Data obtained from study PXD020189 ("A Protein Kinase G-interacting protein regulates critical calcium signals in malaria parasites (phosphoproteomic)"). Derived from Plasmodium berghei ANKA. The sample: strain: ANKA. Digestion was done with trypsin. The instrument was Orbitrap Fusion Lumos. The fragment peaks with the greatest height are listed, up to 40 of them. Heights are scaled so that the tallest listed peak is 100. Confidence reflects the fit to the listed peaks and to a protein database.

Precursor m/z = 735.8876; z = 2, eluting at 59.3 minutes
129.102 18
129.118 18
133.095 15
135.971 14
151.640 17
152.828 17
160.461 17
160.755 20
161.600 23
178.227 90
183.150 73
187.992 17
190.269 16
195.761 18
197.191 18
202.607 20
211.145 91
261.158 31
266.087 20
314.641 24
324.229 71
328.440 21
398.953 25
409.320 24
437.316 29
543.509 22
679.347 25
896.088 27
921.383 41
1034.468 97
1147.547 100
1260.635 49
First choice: LPIILDDAETENK (prob. 0.99)
Modified residues: none
Theoretical neutral mass: 1469.7613 Da
Precursor mass error: -0.5 ppm
Explained intensity: 58%
Bonds covered: 6 of 12
Protein match: Serine repeat antigen 2 (PBANKA_0305000, A0A509AHK5)
Protein positions: 560-572
Precursor neutral mass: 1469.761 Da
Residues the ladder does not order: D6-E11, N12-K13
Peak identities: 261.158: y2 | 921.383: y8 | 1034.468: y9 | 1147.547: y10 | 1260.635: y11 | 679.347: y12++ | 211.145: b2 | 324.229: b3 | 437.316: b4 | 129.102: y1-H2O | 183.150: a2 | 409.320: a4